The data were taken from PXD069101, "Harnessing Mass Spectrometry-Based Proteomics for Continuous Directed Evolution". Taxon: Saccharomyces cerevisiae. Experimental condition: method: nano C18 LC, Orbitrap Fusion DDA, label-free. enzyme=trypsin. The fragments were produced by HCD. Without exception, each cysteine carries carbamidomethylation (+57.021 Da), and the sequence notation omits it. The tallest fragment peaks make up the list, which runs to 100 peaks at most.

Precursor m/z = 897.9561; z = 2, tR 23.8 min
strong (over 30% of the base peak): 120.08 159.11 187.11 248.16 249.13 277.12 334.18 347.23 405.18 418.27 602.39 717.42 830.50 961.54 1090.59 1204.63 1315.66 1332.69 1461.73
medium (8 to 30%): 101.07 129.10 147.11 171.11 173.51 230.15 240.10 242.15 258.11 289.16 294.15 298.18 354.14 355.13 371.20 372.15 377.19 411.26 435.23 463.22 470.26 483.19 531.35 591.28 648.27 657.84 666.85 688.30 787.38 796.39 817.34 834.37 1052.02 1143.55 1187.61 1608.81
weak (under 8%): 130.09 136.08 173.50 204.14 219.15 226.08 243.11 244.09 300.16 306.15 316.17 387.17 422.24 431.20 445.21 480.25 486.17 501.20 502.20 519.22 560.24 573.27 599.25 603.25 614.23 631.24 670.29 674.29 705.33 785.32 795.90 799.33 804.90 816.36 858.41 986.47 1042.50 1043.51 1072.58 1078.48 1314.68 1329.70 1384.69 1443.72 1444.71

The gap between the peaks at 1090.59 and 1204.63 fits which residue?
It works out to 114.04, which fits asparagine (N) (residue mass 114.04).

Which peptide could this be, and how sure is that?
SVFEQNEMIDAIAVTK [99%]

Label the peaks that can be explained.
immonium Q 101.07, immonium F 120.08, y1-H2O 129.10, y1-NH3 130.09, y1 147.11, a2 159.11, internal AV 171.11, b2 187.11, internal NE-H2O 226.08, y2-H2O 230.15, internal EQ-H2O 240.10, internal QN 243.11, internal NE 244.09, y2 248.16, internal FE-CO 249.13, internal EQ 258.11, internal FE 277.12, internal IDA 300.16, b3-H2O 316.17, b3 334.18, y3 347.23, internal EQN-H2O 354.14, internal DAIA 371.20, internal EQN 372.15, internal FEQ-H2O 387.17, internal FEQ 405.18, y4 418.27, internal MIDA 431.20, a4 435.23, b4-H2O 445.21, b4 463.22, internal EQNE 501.20, internal FEQN 519.22, y5 531.35, b5-H2O 573.27, b5 591.28, y6 602.39, y12-H2O 2+ 657.84, y12 2+ 666.85, b6-NH3 688.30, b6 705.33, y7 717.42, y14-H2O 2+ 795.90, y14-NH3 2+ 796.39, y14 2+ 804.90, b7-H2O 816.36, b7-NH3 817.34, y8 830.50, b7 834.37, y9 961.54, y10-H2O 1072.58, y10 1090.59, y11-NH3 1187.61, y11 1204.63, y12-H2O 1314.68, y12-NH3 1315.66, y12 1332.69, y13-H2O 1443.72, y13-NH3 1444.71, y13 1461.73, y14 1608.81

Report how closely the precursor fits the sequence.
Calc. m/z 897.9508, error +6.0 ppm.

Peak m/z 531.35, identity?
The m/z 531.35 peak is y5, meaning the last 5 residues (IAVTK), charge 1+.